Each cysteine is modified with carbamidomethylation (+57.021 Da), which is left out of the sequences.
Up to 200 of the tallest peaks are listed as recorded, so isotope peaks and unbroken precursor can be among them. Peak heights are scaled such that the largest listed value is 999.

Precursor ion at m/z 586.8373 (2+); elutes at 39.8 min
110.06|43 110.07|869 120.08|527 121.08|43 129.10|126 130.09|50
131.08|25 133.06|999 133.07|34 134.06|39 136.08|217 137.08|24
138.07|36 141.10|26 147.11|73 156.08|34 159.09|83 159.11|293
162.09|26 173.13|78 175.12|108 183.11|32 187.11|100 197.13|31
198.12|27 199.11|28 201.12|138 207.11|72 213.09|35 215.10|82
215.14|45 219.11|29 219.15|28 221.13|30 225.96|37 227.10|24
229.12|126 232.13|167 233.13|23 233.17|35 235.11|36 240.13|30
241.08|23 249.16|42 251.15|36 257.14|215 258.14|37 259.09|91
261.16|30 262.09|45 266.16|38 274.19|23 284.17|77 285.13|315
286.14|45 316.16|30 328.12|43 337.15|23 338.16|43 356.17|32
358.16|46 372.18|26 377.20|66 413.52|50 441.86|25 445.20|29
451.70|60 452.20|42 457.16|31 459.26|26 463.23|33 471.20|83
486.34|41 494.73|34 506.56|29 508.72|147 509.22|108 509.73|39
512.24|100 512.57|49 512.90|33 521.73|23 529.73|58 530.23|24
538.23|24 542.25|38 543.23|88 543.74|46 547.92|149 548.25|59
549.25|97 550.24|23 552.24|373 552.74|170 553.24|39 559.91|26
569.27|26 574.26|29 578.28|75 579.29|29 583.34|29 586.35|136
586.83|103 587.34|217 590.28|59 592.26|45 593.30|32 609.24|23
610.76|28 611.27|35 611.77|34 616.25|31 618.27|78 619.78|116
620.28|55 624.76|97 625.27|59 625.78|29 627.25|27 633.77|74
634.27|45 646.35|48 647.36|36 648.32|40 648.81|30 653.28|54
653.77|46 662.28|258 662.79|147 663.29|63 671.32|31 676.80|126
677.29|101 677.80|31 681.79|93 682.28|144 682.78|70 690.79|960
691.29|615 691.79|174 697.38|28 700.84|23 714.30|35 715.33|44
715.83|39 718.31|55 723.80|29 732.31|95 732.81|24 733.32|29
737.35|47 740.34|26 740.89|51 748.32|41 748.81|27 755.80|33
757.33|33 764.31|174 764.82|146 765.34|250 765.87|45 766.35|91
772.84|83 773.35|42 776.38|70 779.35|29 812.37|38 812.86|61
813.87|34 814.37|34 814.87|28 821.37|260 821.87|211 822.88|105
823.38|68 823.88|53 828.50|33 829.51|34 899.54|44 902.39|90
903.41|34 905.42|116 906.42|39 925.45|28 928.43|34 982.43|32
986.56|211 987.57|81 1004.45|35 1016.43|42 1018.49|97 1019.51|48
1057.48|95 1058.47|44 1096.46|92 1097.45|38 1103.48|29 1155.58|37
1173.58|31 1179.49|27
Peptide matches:
- SVSADNLLVVR (0.90)
Mass error: +3.4 ppm | Explained intensity: 6% | Bonds covered: 7 of 10 | Neutral mass: 1171.660 Da | Residues the ladder does not order: S1-V2, D5-N6, L8-V9
Fragment assignments: 159.11 is a2 | 175.12 is y1 | 187.11 is b2 | 274.19 is y2 | 486.34 is y4 | 574.26 is b6 | 828.50 is y7 | 829.51 is y7 iso1 | 899.54 is y8 | 986.56 is y9 | 987.57 is y9 iso1
Probably mixed in: IDSTWHLEQVGDAMR (3+), giving 229.12 is b2 | 377.20 is y3 | 549.25 is y5 | 648.32 is y6 | 740.34 is b6 | 776.38 is y7 | 905.42 is y8

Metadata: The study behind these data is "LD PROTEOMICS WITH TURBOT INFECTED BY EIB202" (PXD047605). Taxon: Scophthalmus maximus. The sample: material: liver lipid droplets; time: 48 hours post-injection; treatment: PBS injection (control). Proteins were cut into peptides with trypsin. Fragmentation was carried out by HCD, with Q Exactive HF as the instrument.